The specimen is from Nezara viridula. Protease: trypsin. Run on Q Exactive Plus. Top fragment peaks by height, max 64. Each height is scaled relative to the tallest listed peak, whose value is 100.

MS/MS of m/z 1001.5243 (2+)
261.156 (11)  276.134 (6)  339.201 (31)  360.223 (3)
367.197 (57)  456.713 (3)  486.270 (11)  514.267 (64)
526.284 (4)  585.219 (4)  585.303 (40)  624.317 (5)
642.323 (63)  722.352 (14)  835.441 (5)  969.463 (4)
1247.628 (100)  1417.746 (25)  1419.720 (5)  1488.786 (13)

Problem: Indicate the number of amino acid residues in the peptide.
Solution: 19 residues long.

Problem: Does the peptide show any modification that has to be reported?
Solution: Yes. Reportable: cyclisation to pyroglutamate on the N-terminus and carbamidomethylation on C14.

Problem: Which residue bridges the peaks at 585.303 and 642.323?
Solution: A gap of 57.020 fits glycine (G), residue mass 57.021.

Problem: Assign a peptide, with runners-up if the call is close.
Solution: (-17.03)-QAALFAGLPESVIC(+57.02)TTVNK [near certain]

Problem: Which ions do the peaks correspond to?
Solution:
261.156 y2
276.134 FAG internal
339.201 a4
360.223 y3
367.197 b4
486.270 a5
514.267 b5
526.284 PESVI internal
585.303 b6
624.317 y11^2
642.323 b7
722.352 y6
835.441 y7
1247.628 y11
1417.746 y13
1488.786 y14

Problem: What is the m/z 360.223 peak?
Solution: You are looking at y3 at m/z 360.223, which corresponds to the last 3 residues (VNK), charge 1+.

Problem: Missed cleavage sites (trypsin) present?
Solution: No missed sites.

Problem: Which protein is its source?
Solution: acetyl-CoA C-acetyltransferase (NEZAVI_LOCUS11436, A0A9P0MTE5), residues 90 to 108.

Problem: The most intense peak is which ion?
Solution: The ion y11 accounts for m/z 1247.628: the last 11 residues (PESVICTTVNK), charge 1+.